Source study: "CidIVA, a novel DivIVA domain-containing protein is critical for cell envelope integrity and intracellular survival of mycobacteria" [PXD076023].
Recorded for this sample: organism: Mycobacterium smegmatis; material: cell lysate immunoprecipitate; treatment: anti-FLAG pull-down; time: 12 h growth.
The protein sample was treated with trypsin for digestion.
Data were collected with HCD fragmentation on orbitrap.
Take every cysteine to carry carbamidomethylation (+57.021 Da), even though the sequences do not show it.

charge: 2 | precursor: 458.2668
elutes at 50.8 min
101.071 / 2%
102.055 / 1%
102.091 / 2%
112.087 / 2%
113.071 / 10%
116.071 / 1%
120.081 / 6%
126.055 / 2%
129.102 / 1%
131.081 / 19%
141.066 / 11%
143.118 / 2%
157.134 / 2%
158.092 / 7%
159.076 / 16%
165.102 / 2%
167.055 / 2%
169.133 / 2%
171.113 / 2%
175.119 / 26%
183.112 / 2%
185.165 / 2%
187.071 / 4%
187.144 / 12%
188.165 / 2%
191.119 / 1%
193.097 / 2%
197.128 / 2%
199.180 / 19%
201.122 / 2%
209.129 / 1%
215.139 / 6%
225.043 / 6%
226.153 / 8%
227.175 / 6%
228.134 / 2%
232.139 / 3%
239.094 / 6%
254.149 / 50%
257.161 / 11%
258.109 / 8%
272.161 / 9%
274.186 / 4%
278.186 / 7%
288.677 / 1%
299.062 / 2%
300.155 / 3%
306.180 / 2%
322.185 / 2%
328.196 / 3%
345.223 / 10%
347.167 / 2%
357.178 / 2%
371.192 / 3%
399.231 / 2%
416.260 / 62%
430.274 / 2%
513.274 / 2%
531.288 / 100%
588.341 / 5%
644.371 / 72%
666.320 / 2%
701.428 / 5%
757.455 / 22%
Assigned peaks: 112.087 -> imm R-NH3, 131.081 -> a2, 141.066 -> b2-H2O, 143.118 -> internal-AV-CO, 158.092 -> y1-NH3, 159.076 -> b2, 171.113 -> internal-AV, 175.119 -> y1, 187.071 -> internal-DA, 187.144 -> internal-TL-CO, 197.128 -> internal-TL-H2O, 199.180 -> internal-LL-CO, 215.139 -> internal-TL, 227.175 -> internal-LL, 254.149 -> b3-H2O, 257.161 -> y2-NH3, 258.109 -> internal-DAA, 272.161 -> b3, 274.186 -> y2, 300.155 -> internal-LDA, 328.196 -> y3-NH3, 345.223 -> y3, 357.178 -> internal-DAAV, 371.192 -> internal-LDAA, 399.231 -> y4-NH3, 416.260 -> y4, 513.274 -> y5-H2O, 531.288 -> y5, 644.371 -> y6, 757.455 -> y7
Possible peptides:
* GTLLDAAVR (0.99)
Modified residues: none | Formula: C39H70N12O13 | Theoretical neutral mass: 914.5185 Da | Bond coverage: 7 of 8 | Neutral mass: 914.519 Da